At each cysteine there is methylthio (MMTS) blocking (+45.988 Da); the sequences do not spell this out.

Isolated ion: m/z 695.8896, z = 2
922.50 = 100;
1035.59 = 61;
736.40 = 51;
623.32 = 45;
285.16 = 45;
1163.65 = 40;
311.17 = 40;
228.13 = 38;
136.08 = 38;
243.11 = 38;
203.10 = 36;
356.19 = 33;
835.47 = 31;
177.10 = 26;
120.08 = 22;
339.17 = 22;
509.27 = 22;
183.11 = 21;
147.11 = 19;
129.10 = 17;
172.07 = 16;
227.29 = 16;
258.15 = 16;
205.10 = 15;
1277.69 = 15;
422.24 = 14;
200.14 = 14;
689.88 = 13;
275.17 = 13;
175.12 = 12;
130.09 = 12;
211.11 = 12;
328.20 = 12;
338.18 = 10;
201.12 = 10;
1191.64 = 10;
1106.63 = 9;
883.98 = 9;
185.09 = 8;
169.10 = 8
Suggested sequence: INGALSVINSFQK, 99%
Formula: C62H103N17O19
Calculated mass: 1389.7616 Da
Precursor error: +2.2 ppm
Intensity explained: 76%
Measured neutral mass: 1389.765 Da
Order not shown by the fragments: none
What each peak is:
- imm F, 120.08
- y_1-H2O, 129.10
- y_1-NH3, 130.09
- y_1, 147.11
- internal-NG, 172.07
- internal-LS-H2O, 183.11
- a_2, 200.14
- internal-LS, 201.12
- b_2-NH3, 211.11
- b_2, 228.13
- internal-NGA, 243.11
- y_2-NH3, 258.15
- y_2, 275.17
- b_3, 285.16
- a_4, 328.20
- b_4-H2O, 338.18
- b_4-NH3, 339.17
- b_4, 356.19
- y_3, 422.24
- y_4, 509.27
- y_5, 623.32
- y_6, 736.40
- y_7, 835.47
- y_8, 922.50
- y_9, 1035.59
- y_10, 1106.63
- y_11, 1163.65
- y_12, 1277.69

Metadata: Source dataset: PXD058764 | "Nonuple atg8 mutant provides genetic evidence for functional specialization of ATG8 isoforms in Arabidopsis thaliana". The analysed material came from Arabidopsis thaliana. Recorded for this sample: strain: Col-0; material: seedlings, 7-day-old; extract: streptavidin pull-down of biotinylated proteins, on-bead trypsin digest. Digestion enzyme: trypsin. Peptides were fragmented with HCD and the spectra were recorded on Orbitrap Exploris 480.